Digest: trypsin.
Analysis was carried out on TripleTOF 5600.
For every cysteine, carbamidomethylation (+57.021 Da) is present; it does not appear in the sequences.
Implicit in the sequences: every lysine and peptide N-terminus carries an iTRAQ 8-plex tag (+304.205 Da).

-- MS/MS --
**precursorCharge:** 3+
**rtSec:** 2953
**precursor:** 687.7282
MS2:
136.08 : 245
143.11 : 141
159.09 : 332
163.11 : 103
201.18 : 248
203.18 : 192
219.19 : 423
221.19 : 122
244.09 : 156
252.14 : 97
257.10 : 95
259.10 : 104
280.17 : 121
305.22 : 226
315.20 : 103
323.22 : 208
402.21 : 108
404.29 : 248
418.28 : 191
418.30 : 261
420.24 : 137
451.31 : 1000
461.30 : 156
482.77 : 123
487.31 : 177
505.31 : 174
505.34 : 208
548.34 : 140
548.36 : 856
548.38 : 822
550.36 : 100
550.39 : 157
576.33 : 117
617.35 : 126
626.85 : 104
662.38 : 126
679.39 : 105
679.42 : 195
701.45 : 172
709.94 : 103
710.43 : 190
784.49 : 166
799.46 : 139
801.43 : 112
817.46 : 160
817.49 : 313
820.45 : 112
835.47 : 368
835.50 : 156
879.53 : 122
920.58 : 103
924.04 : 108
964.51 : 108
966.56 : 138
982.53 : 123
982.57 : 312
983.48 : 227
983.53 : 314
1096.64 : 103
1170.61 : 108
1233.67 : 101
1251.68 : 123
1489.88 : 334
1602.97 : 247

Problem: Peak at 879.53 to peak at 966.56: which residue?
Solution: The separation is 87.03, consistent with serine (S) at residue mass 87.03.

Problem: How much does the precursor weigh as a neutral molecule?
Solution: In daltons, 2060.163, from (m/z − 1.00728) × 3.

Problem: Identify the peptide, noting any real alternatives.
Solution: {"LTQSTFLSSLMPK": "99%"}

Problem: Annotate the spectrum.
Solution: 418.30 b1 | 451.31 y1 | 548.36 y2 | 662.38 y3-NH3 | 679.42 y3 | 817.49 b5-H2O | 835.47 b5 | 879.53 y5 | 966.56 y6 | 982.57 b6 | 1251.68 b9-H2O